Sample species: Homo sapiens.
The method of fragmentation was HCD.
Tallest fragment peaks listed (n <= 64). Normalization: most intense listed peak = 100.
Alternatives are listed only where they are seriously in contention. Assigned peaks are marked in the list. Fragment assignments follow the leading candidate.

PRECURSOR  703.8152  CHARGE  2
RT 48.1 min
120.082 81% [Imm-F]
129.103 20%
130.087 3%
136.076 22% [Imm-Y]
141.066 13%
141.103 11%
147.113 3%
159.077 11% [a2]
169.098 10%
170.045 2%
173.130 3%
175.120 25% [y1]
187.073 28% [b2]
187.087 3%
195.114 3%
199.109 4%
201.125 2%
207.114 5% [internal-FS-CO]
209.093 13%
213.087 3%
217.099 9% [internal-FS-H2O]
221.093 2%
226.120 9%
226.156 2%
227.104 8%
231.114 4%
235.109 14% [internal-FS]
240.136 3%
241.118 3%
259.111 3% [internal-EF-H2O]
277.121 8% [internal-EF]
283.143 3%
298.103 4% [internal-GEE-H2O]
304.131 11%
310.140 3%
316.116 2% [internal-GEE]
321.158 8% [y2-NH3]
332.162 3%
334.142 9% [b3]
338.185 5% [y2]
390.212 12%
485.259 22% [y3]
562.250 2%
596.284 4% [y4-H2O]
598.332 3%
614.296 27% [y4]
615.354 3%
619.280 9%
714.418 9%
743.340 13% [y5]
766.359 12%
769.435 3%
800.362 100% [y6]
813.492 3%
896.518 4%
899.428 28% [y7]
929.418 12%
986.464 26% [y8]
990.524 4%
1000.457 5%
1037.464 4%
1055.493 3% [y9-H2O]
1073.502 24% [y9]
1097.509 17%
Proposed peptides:
1) GEFSSVGEEFYR | 99%
Modifications: none
Molecular formula: C63H87N15O22
Calculated mass: 1405.6150 Da
Organism: Homo sapiens
Measured neutral mass: 1405.616 Da
Residues whose order the peaks leave open: G1-E2